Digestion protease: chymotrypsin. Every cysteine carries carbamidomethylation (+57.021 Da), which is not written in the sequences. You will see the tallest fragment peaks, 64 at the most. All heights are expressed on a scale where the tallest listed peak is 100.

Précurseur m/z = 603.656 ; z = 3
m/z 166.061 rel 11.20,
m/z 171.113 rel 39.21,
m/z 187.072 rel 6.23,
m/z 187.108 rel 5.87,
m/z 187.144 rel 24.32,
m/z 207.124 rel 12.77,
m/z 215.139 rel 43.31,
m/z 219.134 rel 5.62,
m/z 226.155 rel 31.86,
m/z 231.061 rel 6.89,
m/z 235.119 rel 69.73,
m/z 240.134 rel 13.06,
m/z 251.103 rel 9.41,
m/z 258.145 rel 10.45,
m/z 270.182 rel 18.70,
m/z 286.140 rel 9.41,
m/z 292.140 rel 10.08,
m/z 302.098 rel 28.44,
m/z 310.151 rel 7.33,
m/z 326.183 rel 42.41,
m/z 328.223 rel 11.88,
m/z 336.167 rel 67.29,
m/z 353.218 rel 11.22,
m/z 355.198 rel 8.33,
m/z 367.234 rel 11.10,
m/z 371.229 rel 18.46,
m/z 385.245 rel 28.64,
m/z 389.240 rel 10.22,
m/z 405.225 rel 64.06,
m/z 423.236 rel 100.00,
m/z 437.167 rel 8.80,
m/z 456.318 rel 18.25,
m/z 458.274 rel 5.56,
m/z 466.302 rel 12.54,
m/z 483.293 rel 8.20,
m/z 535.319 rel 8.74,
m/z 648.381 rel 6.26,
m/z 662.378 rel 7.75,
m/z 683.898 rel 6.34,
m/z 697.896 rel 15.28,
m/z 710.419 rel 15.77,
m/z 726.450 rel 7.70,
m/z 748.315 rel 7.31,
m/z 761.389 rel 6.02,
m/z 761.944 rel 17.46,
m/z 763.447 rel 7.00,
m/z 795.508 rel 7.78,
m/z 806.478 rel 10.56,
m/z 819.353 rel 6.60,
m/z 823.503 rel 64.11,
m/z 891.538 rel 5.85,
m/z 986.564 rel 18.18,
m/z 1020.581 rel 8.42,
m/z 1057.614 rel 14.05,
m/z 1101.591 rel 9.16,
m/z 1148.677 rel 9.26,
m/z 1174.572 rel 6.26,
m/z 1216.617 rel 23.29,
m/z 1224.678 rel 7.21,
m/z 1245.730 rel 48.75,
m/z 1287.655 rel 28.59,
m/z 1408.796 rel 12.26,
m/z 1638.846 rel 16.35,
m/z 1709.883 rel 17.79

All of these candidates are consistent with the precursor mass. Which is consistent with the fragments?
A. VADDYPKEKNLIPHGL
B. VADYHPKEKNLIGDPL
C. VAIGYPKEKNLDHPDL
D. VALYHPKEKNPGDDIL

The answer is VADDYPKEKNLIPHGL, option A.

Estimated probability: 0.99
Assignments: 423.236 -> y4, 405.225 -> y4-H2O, 1245.730 -> y11, 326.183 -> y3, 171.113 -> b2, 302.098 -> ADD internal, 1709.883 -> y15, 1638.846 -> y14, 710.419 -> PKEKNL internal, 1408.796 -> y12, 258.145 -> a3, 292.140 -> PHG internal, 286.140 -> b3, 1148.677 -> y10, 1020.581 -> y9, 355.198 -> PKE internal, 483.293 -> PKEK internal, 763.447 -> y7, 891.538 -> y8